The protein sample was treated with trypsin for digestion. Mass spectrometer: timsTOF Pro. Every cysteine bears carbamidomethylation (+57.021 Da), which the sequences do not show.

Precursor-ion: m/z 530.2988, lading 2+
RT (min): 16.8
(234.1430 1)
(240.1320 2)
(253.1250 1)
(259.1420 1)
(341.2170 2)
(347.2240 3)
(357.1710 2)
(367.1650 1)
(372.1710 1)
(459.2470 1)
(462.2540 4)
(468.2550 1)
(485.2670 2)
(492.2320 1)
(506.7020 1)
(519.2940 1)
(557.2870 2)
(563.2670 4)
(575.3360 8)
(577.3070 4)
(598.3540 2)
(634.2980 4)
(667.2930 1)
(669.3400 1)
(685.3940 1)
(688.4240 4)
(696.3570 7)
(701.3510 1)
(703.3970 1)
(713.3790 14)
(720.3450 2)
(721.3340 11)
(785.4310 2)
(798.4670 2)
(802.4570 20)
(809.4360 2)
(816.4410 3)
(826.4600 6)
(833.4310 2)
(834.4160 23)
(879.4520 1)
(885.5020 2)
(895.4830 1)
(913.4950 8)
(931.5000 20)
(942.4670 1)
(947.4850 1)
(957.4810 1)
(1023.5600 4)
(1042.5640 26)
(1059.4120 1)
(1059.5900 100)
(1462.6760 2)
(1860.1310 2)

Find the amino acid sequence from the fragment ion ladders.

The precursor, m/z 530.2988 with charge state 2+, has neutral mass 1058.583 Da.

y ladder, read from the C-terminal end, beginning with water plus a proton (19.018):
y2 234.1430: +215.1252 = possibly K + S
y3 347.2240: +113.0810 = L/I
y4 462.2540: +115.0300 = D
y5 575.3360: +113.0820 = L/I
y6 688.4240: +113.0880 = L/I
y7 802.4570: +114.0330 = N
y8 931.5000: +129.0430 = E
The last y ion falls 128.09 short of MH+, which corresponds to K

Series: b; read from: N-terminus; start: a proton (1.007):
b 485.2670: +484.2597 = an unresolved gap
b 598.3540: +113.0870 = L/I
b 713.3790: +115.0250 = D
b 826.4600: +113.0810 = L/I
b 913.4950: +87.0350 = S
Last b ion to whole peptide (MH+, less water): 128.08 = K

The peptide comes out as KENILDLSK, calculated mass 1058.597 Da. The ladders do not distinguish L from I.

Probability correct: 0.99
Ion assignments:
- 234.1430: y2+
- 240.1320: b2-H2O+
- 341.2170: internal NIL
- 347.2240: y3+
- 462.2540: y4+
- 485.2670: b4+
- 575.3360: y5+
- 598.3540: b5+
- 688.4240: y6+
- 696.3570: b6-NH3+
- 713.3790: b6+
- 785.4310: y7-NH3+
- 798.4670: a7+
- 802.4570: y7+
- 809.4360: b7-NH3+
- 826.4600: b7+
- 885.5020: a8+
- 895.4830: b8-H2O+
- 913.4950: b8+
- 931.5000: y8+
- 1059.5900: precursor+